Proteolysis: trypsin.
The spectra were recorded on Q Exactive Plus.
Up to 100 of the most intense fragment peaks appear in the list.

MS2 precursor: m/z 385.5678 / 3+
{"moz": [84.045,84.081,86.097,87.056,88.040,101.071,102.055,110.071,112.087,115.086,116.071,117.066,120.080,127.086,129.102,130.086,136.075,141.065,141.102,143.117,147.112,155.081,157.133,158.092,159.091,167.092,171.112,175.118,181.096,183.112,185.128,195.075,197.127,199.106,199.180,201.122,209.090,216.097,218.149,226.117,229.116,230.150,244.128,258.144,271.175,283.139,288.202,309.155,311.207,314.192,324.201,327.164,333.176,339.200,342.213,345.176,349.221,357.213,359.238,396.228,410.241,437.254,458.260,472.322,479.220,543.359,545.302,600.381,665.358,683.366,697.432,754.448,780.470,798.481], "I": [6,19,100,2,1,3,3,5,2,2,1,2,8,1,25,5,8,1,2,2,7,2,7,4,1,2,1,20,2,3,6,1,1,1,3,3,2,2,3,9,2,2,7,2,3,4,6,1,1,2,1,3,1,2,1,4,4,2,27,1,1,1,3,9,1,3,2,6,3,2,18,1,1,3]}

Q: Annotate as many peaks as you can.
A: Imm-L/I (86.097) | y3 (359.238) | y1 (175.118) | Imm-K-NH3 (84.081) | y7 (697.432) | y4 (472.322) | int(PGA) (226.117) | int(AI-CO) (157.133) | int(DK) (244.128) | y2 (288.202) | int(AI) (185.128) | y6 (600.381) | y7++ (349.221) | y1-NH3 (158.092) | int(DKT) (345.176) | y5 (543.359) | a2 (201.122) | y8 (798.481) | y2-NH3 (271.175) | int(TPGA) (327.164) | b4 (458.260) | b7-H2O (665.358) | b7 (683.366) | b3-H2O (339.200) | int(PG) (155.081) | b2 (229.116) | int(KT) (230.150) | int(TP-H2O) (181.096) | b3 (357.213) | Imm-R-NH3 (112.087) | Imm-D (88.040) | y3-NH3 (342.213) | int(TP) (199.106) | int(PGAIA) (410.241) | int(TP-CO) (171.112) | int(PG-CO) (127.086) | y8-H2O (780.470)

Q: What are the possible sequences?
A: LDKTPGAIALR - confident

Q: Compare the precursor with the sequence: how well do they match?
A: Theoretical m/z 385.5679; mass error -0.3 ppm.